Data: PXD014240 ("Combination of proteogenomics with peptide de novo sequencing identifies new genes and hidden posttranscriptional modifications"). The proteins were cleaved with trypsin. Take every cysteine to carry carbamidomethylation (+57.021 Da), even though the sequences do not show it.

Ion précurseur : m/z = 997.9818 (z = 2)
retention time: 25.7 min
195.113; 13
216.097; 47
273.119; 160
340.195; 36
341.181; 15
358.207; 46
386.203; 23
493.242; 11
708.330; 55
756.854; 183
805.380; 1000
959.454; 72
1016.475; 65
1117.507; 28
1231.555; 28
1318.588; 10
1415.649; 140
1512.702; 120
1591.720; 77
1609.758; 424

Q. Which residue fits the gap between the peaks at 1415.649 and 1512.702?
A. A residue mass of 97.053, that of proline (P), matches the observed gap of 97.053.

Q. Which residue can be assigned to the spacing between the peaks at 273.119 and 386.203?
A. Peak-to-peak difference 113.084; matches leucine or isoleucine (L/I), residue mass 113.084.

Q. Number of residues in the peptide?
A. 22 residues long.

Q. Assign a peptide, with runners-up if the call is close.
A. TNGIPPPSNTGPPGSGASGSSR
Match confidence: 0.99
Also possible: none close

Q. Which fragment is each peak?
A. y18++ = 805.380, y18 = 1609.758, y17++ = 756.854, b3 = 273.119, y16 = 1415.649, y17 = 1512.702, y11 = 959.454, y12 = 1016.475, y8 = 708.330, b2 = 216.097, a4 = 358.207, y14 = 1231.555, b4 = 386.203, internal-PP = 195.113, internal-PPPSN = 493.242, y15 = 1318.588

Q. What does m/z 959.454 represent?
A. Peak m/z 959.454 -> y11: the last 11 residues (PPGSGASGSSR), charge 1+.

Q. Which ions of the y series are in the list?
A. y8, y11, y12, y14, y15, y16, y17 and y18.

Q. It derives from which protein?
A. Serine/threonine-protein phosphatase (SMACR_00915, A0A8S8ZPH6), residues 208 to 229.

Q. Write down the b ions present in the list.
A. b2, b3 and b4.